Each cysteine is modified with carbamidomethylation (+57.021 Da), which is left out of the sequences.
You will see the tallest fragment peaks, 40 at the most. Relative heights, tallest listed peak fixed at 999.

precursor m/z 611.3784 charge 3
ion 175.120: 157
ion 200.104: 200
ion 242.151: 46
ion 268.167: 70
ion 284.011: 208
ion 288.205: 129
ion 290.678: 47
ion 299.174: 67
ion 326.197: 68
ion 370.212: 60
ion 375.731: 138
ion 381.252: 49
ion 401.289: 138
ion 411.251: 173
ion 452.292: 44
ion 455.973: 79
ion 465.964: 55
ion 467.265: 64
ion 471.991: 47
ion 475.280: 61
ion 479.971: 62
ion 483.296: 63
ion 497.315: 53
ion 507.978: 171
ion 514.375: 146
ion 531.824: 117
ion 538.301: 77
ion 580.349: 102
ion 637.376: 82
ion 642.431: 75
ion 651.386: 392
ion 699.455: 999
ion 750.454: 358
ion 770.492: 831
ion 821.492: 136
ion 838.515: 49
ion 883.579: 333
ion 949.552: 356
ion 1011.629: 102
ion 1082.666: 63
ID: LPAVAQAVAQLAGQLLIR
ID confidence: 0.98
Theoretical neutral mass: 1831.1044 Da
Precursor mass error: +4.9 ppm
Matched intensity: 77%
From protein: Transferrin receptor protein 2 (TFR2, Q9UP52)
Location: 615-632
Species: Homo sapiens
Precursor neutral mass: 1831.113 Da
Order taken from the database: L1-V4
Peak assignments:
  175.120 y1
  288.205 y2
  401.289 y3
  514.375 y4
  642.431 y5
  699.455 y6
  770.492 y7
  883.579 y8
  1011.629 y9
  1082.666 y10
  381.252 b4
  452.292 b5
  580.349 b6
  651.386 b7
  750.454 b8
  821.492 b9
  949.552 b10
  200.104 internal AQ
  242.151 internal QL
  268.167 internal PAV
  299.174 internal VAQ
  370.212 internal AVAQ
  467.265 internal PAVAQ
  538.301 internal PAVAQA

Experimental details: Taxonomy: Homo sapiens. Protease used: trypsin. The technique used to fragment the peptides was HCD.